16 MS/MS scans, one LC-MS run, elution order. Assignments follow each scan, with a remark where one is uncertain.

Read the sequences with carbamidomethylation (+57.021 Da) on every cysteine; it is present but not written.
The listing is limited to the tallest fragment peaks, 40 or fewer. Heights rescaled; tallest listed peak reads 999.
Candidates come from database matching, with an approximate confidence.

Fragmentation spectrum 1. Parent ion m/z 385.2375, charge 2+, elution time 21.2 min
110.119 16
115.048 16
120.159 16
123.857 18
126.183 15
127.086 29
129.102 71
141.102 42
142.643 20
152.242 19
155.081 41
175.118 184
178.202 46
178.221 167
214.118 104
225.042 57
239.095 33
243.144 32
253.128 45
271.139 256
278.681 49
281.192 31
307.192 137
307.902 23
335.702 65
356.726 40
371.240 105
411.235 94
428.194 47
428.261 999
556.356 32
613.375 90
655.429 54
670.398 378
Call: NVKGPVR (prob. 99%)
Intensity explained: 50%
Backbone bonds with an ion: 5 of 6
Species: Homo sapiens
Ion assignments: 127.086 GP-CO internal; 155.081 GP internal; 175.118 y1; 214.118 b2; 278.681 y5++; 371.240 y3; 411.235 y4-NH3; 428.261 y4; 556.356 y5; 655.429 y6

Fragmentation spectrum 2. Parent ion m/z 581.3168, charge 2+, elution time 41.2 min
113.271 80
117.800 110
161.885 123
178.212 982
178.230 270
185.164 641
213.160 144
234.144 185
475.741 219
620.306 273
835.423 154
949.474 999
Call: LVSK[+114.0429]EAWSK (prob. 90%)
Intensity explained: 54%
Backbone bonds with an ion: 3 of 8
Species: Homo sapiens
Ion assignments: 185.164 a2; 213.160 b2; 234.144 y2; 620.306 y5; 949.474 y7

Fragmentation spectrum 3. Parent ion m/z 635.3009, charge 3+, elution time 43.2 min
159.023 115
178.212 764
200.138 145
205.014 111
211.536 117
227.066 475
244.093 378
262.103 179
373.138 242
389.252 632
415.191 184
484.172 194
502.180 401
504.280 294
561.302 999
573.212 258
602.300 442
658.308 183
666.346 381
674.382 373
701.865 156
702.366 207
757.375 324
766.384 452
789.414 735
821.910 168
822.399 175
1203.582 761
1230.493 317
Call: [+42.0106]-SDQEAKPSTEDLGDK[+114.0429]K (prob. 85%); else [+42.0106]-SDQEAKPSTEDLGDKK[+114.0429] (prob. 15%)
Intensity explained: 77%
Backbone bonds with an ion: 9 of 15
Species: Homo sapiens
Ion assignments, taking the likeliest candidate: 227.066 b2-H2O; 244.093 DQ internal; 373.138 b3; 389.252 y2; 484.172 b4-H2O; 502.180 b4; 504.280 y3; 561.302 y4; 573.212 b5; 602.300 y10++; 666.346 y11++; 674.382 y5; 701.865 y12++; 702.366 y12++ 13C; 757.375 y13-H2O++; 766.384 y13++; 789.414 y6; 821.910 y14-NH3++; 1203.582 y10

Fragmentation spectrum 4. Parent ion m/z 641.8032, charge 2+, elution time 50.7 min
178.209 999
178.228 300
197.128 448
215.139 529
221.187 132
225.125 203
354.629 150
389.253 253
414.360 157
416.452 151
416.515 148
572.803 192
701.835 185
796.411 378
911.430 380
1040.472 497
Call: ELEDFEMK[+114.0429]K (prob. 90%); else ELEDFEMKK[+114.0429] (prob. 10%)
Intensity explained: 44%
Backbone bonds with an ion: 4 of 8
Species: Homo sapiens
Ion assignments, taking the likeliest candidate: 215.139 a2; 225.125 b2-H2O; 389.253 y2; 796.411 y5; 911.430 y6; 1040.472 y7

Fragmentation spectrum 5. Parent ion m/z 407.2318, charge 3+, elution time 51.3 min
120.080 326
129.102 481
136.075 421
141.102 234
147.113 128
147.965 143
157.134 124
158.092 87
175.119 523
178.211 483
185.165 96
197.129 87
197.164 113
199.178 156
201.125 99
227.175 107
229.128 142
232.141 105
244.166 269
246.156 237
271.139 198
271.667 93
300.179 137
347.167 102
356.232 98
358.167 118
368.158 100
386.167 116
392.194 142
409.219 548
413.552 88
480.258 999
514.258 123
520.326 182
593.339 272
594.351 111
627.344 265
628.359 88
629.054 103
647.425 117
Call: LK[+114.0429]DGVLAYAR (prob. 99%)
Intensity explained: 46%
Backbone bonds with an ion: 6 of 9
Species: Homo sapiens
Ion assignments: 136.075 Imm-Y; 158.092 y1-NH3; 175.119 y1; 229.128 y2-NH3; 246.156 y2; 356.232 b2; 392.194 y3-NH3; 409.219 y3; 480.258 y4; 514.258 K[+114.0429]DGV internal; 593.339 y5; 627.344 b5

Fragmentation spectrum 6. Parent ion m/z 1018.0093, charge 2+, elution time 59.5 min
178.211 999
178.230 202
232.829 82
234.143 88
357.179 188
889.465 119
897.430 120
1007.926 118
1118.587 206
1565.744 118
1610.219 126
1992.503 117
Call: LQDLSSCITQGK[+114.0429]DAAVSK (prob. 90%)
Intensity explained: 18%
Backbone bonds with an ion: 4 of 17
Species: Homo sapiens
Ion assignments: 234.143 y2; 889.465 y8; 897.430 y16++; 1565.744 y14

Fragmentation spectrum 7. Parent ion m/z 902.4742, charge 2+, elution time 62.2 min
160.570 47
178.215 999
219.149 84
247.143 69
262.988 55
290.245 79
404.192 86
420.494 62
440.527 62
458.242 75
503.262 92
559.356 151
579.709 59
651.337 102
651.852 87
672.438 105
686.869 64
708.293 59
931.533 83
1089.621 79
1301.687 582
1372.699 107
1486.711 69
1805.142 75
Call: VFANAPDSACVIGLK[+114.0429]K (prob. 90%)
Intensity explained: 48%
Backbone bonds with an ion: 7 of 15
Species: Homo sapiens
Ion assignments: 219.149 a2; 247.143 b2; 404.192 FANA internal; 503.262 b5; 559.356 y4; 651.337 y11++; 672.438 y5; 686.869 y12++; 931.533 y7; 1089.621 y9; 1301.687 y11; 1372.699 y12

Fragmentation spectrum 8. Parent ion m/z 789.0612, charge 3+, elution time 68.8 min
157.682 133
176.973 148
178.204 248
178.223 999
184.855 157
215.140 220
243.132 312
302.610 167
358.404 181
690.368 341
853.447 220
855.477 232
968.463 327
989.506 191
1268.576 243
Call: LEIEKEIELGNEDYCIK[+114.0429]R (prob. 90%)
Intensity explained: 46%
Backbone bonds with an ion: 6 of 17
Species: Homo sapiens
Ion assignments: 215.140 a2; 243.132 b2; 690.368 y4; 853.447 y5; 855.477 b7; 968.463 y6; 1268.576 y9

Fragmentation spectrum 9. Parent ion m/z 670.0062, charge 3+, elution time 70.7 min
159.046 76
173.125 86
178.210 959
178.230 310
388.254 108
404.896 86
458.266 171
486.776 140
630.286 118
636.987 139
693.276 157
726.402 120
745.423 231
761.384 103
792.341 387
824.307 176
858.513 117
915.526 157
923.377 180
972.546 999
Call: VPDSTYEMIGGLDK[+114.0429]QIK (prob. 85%)
Intensity explained: 58%
Backbone bonds with an ion: 8 of 16
Species: Homo sapiens
Ion assignments: 388.254 y3; 458.266 y7++; 486.776 y8++; 636.987 y16+++; 693.276 PDSTYE internal; 745.423 y5; 792.341 b7; 858.513 y6; 915.526 y7; 923.377 b8; 972.546 y8

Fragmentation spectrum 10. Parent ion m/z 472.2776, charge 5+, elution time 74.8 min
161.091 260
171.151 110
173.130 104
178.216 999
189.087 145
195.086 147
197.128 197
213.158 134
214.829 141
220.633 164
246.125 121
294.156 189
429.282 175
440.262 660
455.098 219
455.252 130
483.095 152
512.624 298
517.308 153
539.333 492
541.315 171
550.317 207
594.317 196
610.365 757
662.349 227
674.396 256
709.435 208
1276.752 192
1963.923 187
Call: STIKFQMKKVLCLAVAVGHVK (prob. 90%)
Intensity explained: 42%
Backbone bonds with an ion: 5 of 20
Species: Homo sapiens
Ion assignments: 161.091 a2; 189.087 b2; 220.633 y4++; 294.156 VGH internal; 440.262 y4; 539.333 y5; 550.317 b14+++; 610.365 y6; 709.435 y7

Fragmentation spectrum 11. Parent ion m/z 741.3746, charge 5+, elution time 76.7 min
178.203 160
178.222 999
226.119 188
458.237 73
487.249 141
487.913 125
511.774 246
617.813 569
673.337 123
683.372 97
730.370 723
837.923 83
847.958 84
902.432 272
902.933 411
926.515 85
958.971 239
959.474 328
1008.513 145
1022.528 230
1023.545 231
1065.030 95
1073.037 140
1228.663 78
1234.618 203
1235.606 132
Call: RPPLK[+114.0429]EFFVDDSEEIVEVPQPDPNQPKPEGR (prob. 90%)
Intensity explained: 66%
Backbone bonds with an ion: 9 of 30
Species: Homo sapiens
Ion assignments: 226.119 PQ internal; 458.237 y4; 487.249 y13+++; 511.774 y9++; 617.813 y11++; 673.337 y12-NH3++; 730.370 y13++; 837.923 b13++; 902.432 b14++; 902.933 b14++ 13C; 958.971 b15++; 959.474 b15++ 13C; 1008.513 b16++; 1022.528 y9; 1073.037 b17++; 1234.618 y11

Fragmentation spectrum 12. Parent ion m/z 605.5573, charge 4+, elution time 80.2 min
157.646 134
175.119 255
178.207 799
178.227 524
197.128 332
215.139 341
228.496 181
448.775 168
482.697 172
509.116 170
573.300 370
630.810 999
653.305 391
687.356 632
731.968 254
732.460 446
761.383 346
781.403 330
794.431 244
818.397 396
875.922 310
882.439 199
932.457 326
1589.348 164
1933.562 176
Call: EIAK[+114.0429]LDDFLDLNHKYWER (prob. 99%)
Intensity explained: 50%
Backbone bonds with an ion: 9 of 17
Species: Homo sapiens
Ion assignments: 175.119 y1; 215.139 a2; 573.300 y8++; 630.810 y9++; 653.305 y4; 687.356 y10++; 781.403 y5; 818.397 y12++; 875.922 y13++; 932.457 y14++

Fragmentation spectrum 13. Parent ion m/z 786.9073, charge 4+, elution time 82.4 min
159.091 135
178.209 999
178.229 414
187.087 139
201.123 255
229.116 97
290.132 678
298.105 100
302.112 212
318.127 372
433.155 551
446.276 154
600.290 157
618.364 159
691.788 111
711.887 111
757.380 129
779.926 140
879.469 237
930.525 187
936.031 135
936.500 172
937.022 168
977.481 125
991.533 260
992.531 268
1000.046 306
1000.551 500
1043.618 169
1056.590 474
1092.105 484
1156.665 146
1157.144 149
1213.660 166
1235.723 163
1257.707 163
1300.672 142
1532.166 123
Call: MWDLSSNQAIQIAQHDAPVK[+114.0429]TIHWIK (prob. 90%)
Intensity explained: 55%
Backbone bonds with an ion: 9 of 25
Species: Homo sapiens
Ion assignments: 159.091 Imm-W; 201.123 LS internal; 229.116 DL internal; 290.132 a2; 302.112 WD internal; 318.127 b2; 433.155 b3; 446.276 y3; 618.364 y9++; 779.926 y12++; 879.469 y14++; 991.533 y16-NH3++; 1000.046 y16++; 1000.551 y16++ 13C; 1056.590 y17++; 1092.105 y18++; 1235.723 y9

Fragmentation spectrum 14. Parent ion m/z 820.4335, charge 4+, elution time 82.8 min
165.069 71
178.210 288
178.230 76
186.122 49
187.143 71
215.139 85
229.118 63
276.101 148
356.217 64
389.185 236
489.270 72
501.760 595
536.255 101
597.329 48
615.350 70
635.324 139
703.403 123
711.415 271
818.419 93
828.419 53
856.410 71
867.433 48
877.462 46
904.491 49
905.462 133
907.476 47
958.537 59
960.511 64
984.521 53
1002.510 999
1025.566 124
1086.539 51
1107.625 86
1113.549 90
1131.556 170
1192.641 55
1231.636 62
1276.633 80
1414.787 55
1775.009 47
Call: GGM[+15.9949]QIFVKTLTGK[+114.0429]TITLEVEPSDTIENVK (prob. 90%)
Intensity explained: 63%
Backbone bonds with an ion: 8 of 28
Ion assignments: 187.143 TL-CO internal; 215.139 TL internal; 229.118 EV internal; 276.101 M[+15.9949]Q internal; 389.185 M[+15.9949]QI internal; 489.270 y4; 501.760 y9++; 536.255 M[+15.9949]QIF internal; 703.403 y6; 818.419 y7; 877.462 b8; 905.462 y8; 960.511 b9-H2O; 1002.510 y9; 1113.549 y10-H2O; 1131.556 y10; 1192.641 b11; 1231.636 b12-H2O

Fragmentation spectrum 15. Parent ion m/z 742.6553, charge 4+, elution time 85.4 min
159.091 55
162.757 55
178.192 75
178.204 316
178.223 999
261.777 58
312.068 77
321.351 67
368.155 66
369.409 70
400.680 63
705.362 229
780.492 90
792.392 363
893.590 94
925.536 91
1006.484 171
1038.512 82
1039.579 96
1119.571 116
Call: IKVPTQIIWGK[+114.0429]QDQVLDVSGADMLAK (prob. 55%)
Ion assignments: 159.091 Imm-W; 705.362 y7; 780.492 b7; 792.392 y8; 893.590 b8; 1006.484 y10; 1119.571 y11

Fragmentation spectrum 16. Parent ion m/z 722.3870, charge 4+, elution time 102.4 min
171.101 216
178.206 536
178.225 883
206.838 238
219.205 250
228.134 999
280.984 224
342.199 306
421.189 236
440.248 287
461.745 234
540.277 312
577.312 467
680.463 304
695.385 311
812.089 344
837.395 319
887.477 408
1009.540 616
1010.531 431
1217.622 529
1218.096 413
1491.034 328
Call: VQLIDWNPLKLESTGLK[+114.0429]EMPWFK (prob. 50%); else VQLIDWNPLK[+114.0429]LESTGLKEMPWFK (prob. 10%)
Ion assignments, taking the likeliest candidate: 228.134 b2; 342.199 LID internal; 577.312 y4; 837.395 y6; 1009.540 y16++

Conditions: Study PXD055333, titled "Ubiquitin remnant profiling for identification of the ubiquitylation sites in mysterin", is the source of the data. The sample was obtained from Homo sapiens. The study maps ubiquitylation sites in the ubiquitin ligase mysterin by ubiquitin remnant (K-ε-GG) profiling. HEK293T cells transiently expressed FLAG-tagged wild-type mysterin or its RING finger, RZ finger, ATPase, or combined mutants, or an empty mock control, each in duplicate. The sample: strain: HEK293T; material: cells; genotype: mysterin RING finger mutant (H4014N) overexpression; extract: K-ε-GG ubiquitin remnant peptide enrichment. The protease here was trypsin. Instrument used: Orbitrap Fusion Lumos. Fragmentation used: HCD.